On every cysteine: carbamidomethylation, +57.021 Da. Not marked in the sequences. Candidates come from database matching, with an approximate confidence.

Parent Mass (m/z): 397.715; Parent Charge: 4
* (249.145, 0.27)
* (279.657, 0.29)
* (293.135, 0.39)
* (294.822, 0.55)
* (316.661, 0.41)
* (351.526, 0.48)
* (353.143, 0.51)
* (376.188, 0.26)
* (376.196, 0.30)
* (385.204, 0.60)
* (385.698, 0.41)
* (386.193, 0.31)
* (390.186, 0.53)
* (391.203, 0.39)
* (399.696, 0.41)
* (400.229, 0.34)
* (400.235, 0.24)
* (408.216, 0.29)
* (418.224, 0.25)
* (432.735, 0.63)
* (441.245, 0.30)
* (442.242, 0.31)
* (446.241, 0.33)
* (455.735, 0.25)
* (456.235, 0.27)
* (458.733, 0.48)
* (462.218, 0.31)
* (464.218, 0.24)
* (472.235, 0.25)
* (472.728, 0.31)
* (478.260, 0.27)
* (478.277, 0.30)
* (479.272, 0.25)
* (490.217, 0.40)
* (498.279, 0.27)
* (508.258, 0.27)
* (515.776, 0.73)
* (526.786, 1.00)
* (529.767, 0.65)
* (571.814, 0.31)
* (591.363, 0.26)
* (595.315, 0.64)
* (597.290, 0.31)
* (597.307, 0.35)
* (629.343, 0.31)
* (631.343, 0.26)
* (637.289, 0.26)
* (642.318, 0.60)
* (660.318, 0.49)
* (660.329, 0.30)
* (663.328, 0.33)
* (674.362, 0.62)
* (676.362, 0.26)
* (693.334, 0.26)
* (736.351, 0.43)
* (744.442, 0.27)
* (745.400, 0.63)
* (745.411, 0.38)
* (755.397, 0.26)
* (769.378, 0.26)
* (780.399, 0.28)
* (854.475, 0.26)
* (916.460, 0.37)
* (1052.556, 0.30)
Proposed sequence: DGLIHGLHAGSHFVK - secure
Modifications: none
Molecular formula: C72H110N22O19
Theoretical neutral mass: 1586.8318 Da
Explained intensity: 21%
Bond coverage: 7 of 14
Protein's organism: Candidatus Lokiarchaeum
Residues whose order the peaks leave open: D1-I4, G10-S11, H12-K15
Explained peaks: 526.786 y10(2+), 529.767 b11(2+), 595.315 y11(2+), 745.400 y7, 674.362 y6, 294.822 y8(3+), 351.526 y10(3+), 1052.556 y10, 498.279 y9(2+)

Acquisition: The sample derives from Candidatus Lokiarchaeum ossiferum. Mild formaldehyde crosslinking, detergent lysis, anti-Lokiactin or IgG magnetic-bead IP; on-bead LysC/trypsin digestion, C18 StageTips; nanoLC (Aurora C18, 60 min gradient) on timsTOF HT in DDA-PASEF mode; FragPipe label-free quantification. Experimental condition: material: formaldehyde-crosslinked cell lysate; treatment: IgG beads (control); extract: immunoprecipitation, on-bead digest. The proteins had been digested by trypsin. Acquisition was done on timsTOF HT.